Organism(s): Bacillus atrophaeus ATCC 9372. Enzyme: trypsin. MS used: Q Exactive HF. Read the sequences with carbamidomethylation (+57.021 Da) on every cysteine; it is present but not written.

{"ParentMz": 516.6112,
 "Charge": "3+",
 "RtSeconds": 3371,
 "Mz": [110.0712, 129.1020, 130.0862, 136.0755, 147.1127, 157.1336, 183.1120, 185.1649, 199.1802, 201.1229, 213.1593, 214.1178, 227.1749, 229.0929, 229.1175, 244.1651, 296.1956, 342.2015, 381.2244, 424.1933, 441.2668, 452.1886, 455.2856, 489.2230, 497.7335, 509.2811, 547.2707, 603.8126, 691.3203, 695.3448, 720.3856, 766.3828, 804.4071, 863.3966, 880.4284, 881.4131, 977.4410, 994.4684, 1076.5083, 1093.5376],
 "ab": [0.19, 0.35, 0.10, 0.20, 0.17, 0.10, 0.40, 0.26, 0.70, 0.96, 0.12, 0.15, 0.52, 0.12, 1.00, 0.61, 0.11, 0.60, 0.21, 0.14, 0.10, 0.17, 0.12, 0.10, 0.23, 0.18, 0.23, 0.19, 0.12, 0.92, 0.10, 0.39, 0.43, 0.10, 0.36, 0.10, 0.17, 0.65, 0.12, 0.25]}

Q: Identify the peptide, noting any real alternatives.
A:
1) LDILVNNAGEQHPK (prob. 0.99)

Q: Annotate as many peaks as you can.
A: 147.1127 y1+, 244.1651 y2+, 381.2244 y3+, 509.2811 y4+, 695.3448 y6+, 766.3828 y7+, 880.4284 y8+, 994.4684 y9+, 497.7335 y9++, 1093.5376 y10+, 547.2707 y10++, 603.8126 y11++, 229.1175 b2+, 342.2015 b3+, 455.2856 b4+, 129.1020 y1-H2O+, 130.0862 y1-NH3+, 863.3966 y8-NH3+, 977.4410 y9-NH3+, 489.2230 y9-NH3++, 1076.5083 y10-NH3+, 201.1229 a2+, 185.1649 LV-CO internal, 199.1802 IL-CO internal, 213.1593 LV internal, 214.1178 VN internal, 227.1749 IL internal, 229.0929 NN internal, 441.2668 DILV internal, 452.1886 GEQH internal, 110.0712 imm. H

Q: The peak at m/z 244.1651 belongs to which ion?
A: At m/z 244.1651: y2+, corresponding to the last 2 residues (PK), charge 1+.